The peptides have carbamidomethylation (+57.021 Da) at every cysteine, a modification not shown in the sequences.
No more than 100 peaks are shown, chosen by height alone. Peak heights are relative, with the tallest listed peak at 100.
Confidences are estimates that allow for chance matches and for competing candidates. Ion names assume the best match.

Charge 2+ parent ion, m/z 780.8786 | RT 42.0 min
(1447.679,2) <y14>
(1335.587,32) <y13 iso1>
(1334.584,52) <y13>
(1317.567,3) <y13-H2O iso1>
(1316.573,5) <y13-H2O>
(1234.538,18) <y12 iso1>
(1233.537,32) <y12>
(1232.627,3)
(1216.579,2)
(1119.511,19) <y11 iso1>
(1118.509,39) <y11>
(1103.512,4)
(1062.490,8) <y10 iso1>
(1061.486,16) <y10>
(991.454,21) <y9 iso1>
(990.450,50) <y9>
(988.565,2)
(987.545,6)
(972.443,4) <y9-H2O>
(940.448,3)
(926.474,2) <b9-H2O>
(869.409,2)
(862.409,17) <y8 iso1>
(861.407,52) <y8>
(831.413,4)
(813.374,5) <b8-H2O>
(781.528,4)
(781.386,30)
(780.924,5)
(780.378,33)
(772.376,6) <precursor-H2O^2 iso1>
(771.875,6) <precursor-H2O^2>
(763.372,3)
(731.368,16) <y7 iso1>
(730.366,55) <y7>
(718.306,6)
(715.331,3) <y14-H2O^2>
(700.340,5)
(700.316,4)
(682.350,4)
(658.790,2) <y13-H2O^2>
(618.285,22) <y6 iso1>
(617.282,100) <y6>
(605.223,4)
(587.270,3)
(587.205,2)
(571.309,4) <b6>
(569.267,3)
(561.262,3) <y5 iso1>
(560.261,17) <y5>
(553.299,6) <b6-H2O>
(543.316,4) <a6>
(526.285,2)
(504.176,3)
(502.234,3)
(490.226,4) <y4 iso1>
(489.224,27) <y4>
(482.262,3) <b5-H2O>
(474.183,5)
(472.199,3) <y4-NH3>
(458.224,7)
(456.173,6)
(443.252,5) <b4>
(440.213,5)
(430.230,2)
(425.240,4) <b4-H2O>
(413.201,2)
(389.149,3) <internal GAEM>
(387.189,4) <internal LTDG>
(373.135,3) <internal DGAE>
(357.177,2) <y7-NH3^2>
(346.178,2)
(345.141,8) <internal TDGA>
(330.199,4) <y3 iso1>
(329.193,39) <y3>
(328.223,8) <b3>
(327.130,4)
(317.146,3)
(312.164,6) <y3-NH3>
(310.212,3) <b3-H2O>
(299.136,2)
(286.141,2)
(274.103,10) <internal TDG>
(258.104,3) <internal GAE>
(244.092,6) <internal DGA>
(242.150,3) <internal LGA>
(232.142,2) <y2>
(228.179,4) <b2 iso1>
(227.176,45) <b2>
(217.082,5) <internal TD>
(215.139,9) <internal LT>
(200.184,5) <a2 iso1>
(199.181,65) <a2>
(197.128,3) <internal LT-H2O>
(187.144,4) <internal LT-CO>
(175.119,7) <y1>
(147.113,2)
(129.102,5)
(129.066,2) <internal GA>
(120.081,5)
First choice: LLTDGAEMLGACPGR
Est. probability: 0.99
Close rivals: none
PTMs: only the fixed ones
Molecular formula: C64H109N19O22S2
Theoretical neutral mass: 1559.7436 Da
Protein: TonB-dependent copper receptor (GPY51_04835, A0A6L9JHA7)
Residues: 117-131
Taxon: Photorhabdus laumondii
Observed mass: 1559.743 Da
Stretches of unproven order: none

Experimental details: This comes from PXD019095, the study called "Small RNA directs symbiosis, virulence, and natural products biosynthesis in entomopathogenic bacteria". Sample from Photorhabdus laumondii. The proteins had been digested by trypsin. For these measurements the instrument was Q Exactive.